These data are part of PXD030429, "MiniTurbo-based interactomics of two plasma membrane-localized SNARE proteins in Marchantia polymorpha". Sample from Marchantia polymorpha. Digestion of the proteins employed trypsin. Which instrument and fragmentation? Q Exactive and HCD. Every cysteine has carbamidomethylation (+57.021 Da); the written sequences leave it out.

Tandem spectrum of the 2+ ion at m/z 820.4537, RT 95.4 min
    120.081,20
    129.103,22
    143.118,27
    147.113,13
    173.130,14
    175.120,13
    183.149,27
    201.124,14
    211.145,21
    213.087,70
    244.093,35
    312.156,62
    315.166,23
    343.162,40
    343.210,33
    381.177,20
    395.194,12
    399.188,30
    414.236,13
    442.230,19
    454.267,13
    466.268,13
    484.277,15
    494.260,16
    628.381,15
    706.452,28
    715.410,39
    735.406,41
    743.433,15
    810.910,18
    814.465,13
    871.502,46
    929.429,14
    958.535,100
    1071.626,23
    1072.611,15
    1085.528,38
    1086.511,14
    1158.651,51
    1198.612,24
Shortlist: {"GIPDVSISGVSATLPAR": "firm, 99%"}
Cleavages seen: 9 of 16 | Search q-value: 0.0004 | Measured neutral mass: 1638.893 Da
Fragment annotation:
175.12 y1
343.21 y3
628.38 y6
715.41 y7
871.50 y9
958.54 y10
1071.63 y11
1158.65 y12
735.41 y15²⁺
143.12 a2
312.16 int. PDV
315.17 int. GVSA
399.19 int. PDVS
Looks chimeric with: AGDVVLGVDGYQFTAK, 2+, precursor 820.42. Ions: y1 147.11, b3 244.09, b4 343.16, b5 442.23, y4 466.27, y10 1085.53, y11 1198.61